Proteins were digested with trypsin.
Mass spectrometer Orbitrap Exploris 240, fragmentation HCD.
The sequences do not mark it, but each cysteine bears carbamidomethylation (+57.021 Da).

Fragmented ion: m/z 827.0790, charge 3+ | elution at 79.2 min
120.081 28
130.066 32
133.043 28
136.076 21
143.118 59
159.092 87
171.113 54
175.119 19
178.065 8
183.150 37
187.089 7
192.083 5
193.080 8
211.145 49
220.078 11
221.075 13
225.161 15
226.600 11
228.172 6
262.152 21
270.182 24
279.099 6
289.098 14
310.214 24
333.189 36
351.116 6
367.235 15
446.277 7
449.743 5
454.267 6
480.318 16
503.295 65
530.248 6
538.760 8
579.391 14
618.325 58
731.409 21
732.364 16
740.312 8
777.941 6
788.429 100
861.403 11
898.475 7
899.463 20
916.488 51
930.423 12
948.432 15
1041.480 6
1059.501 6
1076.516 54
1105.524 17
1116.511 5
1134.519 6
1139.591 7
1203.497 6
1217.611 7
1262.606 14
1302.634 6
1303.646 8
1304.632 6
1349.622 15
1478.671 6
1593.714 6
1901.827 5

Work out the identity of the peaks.
y1	175.119
y2	262.152
y3	333.189
y4	446.277
y5	503.295
y6	618.325
y7	731.409
y8	788.429
y9	916.488
y10	1076.516
y10^2	538.760
y11	1262.606
y12	1349.622
y13	1478.671
y14	1593.714
y20^2	1105.524
b2	171.113
b3	270.182
b4	367.235
b5	480.318
b6	579.391
b12	1217.611
y9-18	898.475
y9-17	899.463
y9-18^2	449.743
y10-17	1059.501
y10-17^2	530.248
a2	143.118
int PL-28	183.150
int PL	211.145
int YD	279.099
int CQ	289.098
int LVP	310.214
int PLVGS	454.267
Imm-C(cam)	133.043
Imm-Y	136.076
Imm-W	159.092

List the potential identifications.
1) GLVPLVGSYDESWCQGLDGLASR 99%